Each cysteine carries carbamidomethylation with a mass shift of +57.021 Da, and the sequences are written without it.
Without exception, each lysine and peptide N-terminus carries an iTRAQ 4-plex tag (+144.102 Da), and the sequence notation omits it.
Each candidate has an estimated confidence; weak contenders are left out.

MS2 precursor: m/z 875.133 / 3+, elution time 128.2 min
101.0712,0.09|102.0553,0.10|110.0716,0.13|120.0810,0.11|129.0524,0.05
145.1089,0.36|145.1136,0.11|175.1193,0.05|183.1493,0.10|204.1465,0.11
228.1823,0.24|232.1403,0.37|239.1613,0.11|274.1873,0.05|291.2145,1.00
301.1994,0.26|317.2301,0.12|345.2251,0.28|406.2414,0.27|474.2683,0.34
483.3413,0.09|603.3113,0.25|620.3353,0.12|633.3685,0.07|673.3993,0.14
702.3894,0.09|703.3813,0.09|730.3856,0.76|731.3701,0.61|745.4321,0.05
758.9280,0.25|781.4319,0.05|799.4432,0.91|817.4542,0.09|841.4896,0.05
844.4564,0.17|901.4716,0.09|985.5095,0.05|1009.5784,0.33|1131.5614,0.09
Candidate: SIEEQLGTEIKPIPS(ph)NIDK
Chance of being right: 99%
Modified residues: phosphorylation on S15
Cleavages seen: 12 of 18
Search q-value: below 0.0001
Organism: Mus musculus
Observed mass: 2622.377 Da
Residues whose order the peaks leave open: T8-E9, I10-K11, P12-S15, N16-I17
Matched peaks: y1 +K (291.2145) | y2 +D (406.2414) | y4 +NI (633.3685) | b1 +S (232.1403) | b2 +I (345.2251) | b3 +E (474.2683) | b4 +E (603.3113) | b5 +Q (731.3701) | b6 +L (844.4564) | b7 +G (901.4716) | b9 +TE (1131.5614) | b11++ +IK (758.9280) | y1-NH3 (274.1873) | y5-H3PO4 (702.3894) | y6-H3PO4 (799.4432) | y8-H3PO4 (1009.5784) | y13-H3PO4++ (841.4896) | a1 (204.1465) | a2 (317.2301) | IKP internal (483.3413) | imm Q (101.0712) | imm E (102.0553) | tag ion (145.1089)

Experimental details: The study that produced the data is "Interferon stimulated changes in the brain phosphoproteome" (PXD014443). Source species: Mus musculus. Peptides were generated by digestion with trypsin. For these measurements the instrument was Q Exactive.